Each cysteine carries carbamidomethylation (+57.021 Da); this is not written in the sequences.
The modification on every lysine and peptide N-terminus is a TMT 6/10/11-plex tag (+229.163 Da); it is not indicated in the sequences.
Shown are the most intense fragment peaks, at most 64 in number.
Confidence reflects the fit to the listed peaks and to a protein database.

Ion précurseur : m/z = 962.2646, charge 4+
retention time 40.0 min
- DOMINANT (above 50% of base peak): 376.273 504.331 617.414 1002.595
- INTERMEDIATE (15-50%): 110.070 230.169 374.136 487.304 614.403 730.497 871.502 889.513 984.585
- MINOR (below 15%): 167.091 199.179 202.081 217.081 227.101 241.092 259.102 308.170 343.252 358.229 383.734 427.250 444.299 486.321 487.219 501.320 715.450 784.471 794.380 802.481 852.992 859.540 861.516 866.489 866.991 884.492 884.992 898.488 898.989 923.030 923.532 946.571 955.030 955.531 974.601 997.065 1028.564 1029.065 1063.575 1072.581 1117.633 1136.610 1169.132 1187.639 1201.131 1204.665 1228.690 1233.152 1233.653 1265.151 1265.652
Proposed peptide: LTGLTSSIPEM[+15.9949]ILGHLFSQEELSGNSELIQK
Chance of being right: 0.99
Chemical formula: C164[13C]8H283N39[15N]2O55S
Monoisotopic mass: 3845.0538 Da
Precursor error: -6.4 ppm
Observed mass: 3845.029 Da
Order not fixed by the main ion series: P9-E10, M11-H15, S18-E21, G24-N25
Peak assignments:
- y2, 504.331
- y3, 617.414
- b8, 1002.595
- y1, 376.273
- b7, 889.513
- y4, 730.497
- b7-H2O, 871.502
- tag ion, 230.169
- b8-H2O, 984.585
- b4, 614.403
- imm H, 110.070
- internal PEM[+15.9949], 374.136
- y2-NH3, 487.304
- b5, 715.450
- y5, 859.540
- b21 2+ 13C, 1265.652
- b17 2+ 13C, 1029.065
- b6, 802.481
- b16 2+ 13C, 955.531
- y6, 946.571
- b3, 501.320
- a8, 974.601
- b15 2+ 13C, 898.989
- b1, 343.252
- y9, 1204.665
- internal LGH, 308.170
- y2-H2O, 486.321
- y8, 1117.633
- internal PE, 227.101
- a7, 861.516
- internal SGN, 259.102
- internal SE, 217.081
- b16 2+, 955.030
- b6-H2O, 784.471
- internal IPEM[+15.9949], 487.219
- b15 2+, 898.488
- internal NS, 202.081
- b17 2+, 1028.564
- b2, 444.299
- b10, 1228.690
- internal SGN-H2O, 241.092
- y9-NH3, 1187.639
- b21 2+, 1265.151

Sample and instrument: The protein sample was treated with trypsin for digestion. Tandem mass spectra were obtained by HCD.